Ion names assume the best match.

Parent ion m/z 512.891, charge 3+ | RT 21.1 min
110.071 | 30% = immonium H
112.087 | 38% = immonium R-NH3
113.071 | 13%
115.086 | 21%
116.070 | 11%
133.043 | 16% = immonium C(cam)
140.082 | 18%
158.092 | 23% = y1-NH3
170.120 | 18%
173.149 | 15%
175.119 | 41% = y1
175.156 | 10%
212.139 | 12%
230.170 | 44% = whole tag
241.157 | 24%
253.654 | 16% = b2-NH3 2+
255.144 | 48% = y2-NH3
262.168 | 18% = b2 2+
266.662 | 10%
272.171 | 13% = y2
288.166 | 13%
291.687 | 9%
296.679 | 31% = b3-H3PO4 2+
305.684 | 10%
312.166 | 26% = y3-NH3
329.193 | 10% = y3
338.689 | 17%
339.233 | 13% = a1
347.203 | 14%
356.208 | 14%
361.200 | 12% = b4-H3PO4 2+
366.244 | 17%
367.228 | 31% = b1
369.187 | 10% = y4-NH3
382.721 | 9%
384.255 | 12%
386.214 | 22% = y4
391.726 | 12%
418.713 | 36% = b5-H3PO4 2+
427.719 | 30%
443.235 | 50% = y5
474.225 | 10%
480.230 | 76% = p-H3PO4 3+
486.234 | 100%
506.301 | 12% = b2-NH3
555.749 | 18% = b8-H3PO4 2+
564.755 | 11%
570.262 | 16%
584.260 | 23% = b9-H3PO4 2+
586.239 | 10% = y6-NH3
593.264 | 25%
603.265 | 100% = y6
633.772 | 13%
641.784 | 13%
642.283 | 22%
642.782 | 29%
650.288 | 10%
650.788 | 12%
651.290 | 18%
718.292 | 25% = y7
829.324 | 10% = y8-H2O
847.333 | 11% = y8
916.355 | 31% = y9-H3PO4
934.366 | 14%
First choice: (tmt)-HRS(ph)EDC(cam)GGGPR (very strong)
Mods: a TMT 6/10/11-plex tag on the N-terminus, phosphorylation on S3 and carbamidomethylation on C6
Calculated monoisotopic mass: 1535.6503 Da
Share of listed intensity explained: 58%
Order not fixed by the main ion series: none

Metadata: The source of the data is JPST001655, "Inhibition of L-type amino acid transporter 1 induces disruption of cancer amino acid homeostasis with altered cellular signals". Biological source: Homo sapiens. Experimental condition: material: biliary tract cancer cells; strain: KKU-100; time: 15 min; extract: Fe(III)-IMAC phosphopeptide enrichment. Proteins were cut into peptides with trypsin. Data were collected on Q Exactive.